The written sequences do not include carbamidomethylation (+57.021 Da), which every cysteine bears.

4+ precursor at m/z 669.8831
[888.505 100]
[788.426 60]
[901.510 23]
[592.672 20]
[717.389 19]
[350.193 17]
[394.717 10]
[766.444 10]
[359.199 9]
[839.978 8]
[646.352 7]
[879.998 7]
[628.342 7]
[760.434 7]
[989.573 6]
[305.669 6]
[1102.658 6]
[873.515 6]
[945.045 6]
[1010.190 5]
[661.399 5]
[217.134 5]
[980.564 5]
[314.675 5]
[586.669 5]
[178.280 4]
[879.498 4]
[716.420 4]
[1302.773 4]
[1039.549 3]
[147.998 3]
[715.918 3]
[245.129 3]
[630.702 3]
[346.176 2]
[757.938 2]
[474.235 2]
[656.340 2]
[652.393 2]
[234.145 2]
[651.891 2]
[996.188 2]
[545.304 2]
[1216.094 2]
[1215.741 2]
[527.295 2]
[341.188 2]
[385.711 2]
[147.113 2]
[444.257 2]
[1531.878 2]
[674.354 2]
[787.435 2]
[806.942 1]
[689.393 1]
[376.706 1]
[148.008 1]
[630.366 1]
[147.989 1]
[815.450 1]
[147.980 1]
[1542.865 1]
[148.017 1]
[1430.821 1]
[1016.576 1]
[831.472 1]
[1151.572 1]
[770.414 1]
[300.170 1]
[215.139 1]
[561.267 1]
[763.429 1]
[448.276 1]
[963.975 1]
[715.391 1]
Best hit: RSSLTTAALPFTQSILTQVGRTLSK
Match confidence: 99%
Modifications: none; Theoretical neutral mass: 2675.4970 Da; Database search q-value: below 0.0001; Protein match: TBC1 domain family member 25 (TBC1D25, Q3MII6); Species: Homo sapiens; Neutral mass: 2675.503 Da
What each peak is: 147.113 -> y1, 215.139 -> int(LT), 217.134 -> int(PF-CO), 234.145 -> y2, 245.129 -> int(PF), 314.675 -> b6-H2O++, 346.176 -> int(PFT), 350.193 -> b7-H2O++, 359.199 -> b7++, 385.711 -> b8-H2O++, 394.717 -> b8++, 444.257 -> b4, 448.276 -> y4, 474.235 -> int(PFTQ), 527.295 -> b5-H2O, 545.304 -> b5, 561.267 -> int(PFTQS), 592.672 -> y16+++, 628.342 -> b6-H2O, 630.366 -> y17+++, 630.702 -> y17+++ isotope, 646.352 -> b6, 651.891 -> y12++, 652.393 -> y12++ isotope, 661.399 -> y6, 674.354 -> int(PFTQSI), 689.393 -> a7, 715.918 -> y13++, 716.420 -> y13++ isotope, 717.389 -> b7, 760.434 -> a8, 766.444 -> y14++, 770.414 -> b8-H2O, 788.426 -> b8, 831.472 -> y15-NH3++, 839.978 -> y15++, 873.515 -> a9, 879.498 -> y16-H2O++, 879.998 -> y16-NH3++, 888.505 -> y16++, 901.510 -> b9, 945.045 -> y17++, 980.564 -> y18++, 989.573 -> y9, 1102.658 -> y10, 1215.741 -> y11, 1302.773 -> y12, 1430.821 -> y13, 1531.878 -> y14

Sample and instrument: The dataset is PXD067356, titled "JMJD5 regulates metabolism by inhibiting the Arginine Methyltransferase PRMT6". The study's record names Homo sapiens and Mus musculus. The sample was digested using trypsin. Which instrument and fragmentation? Orbitrap Fusion Lumos and HCD.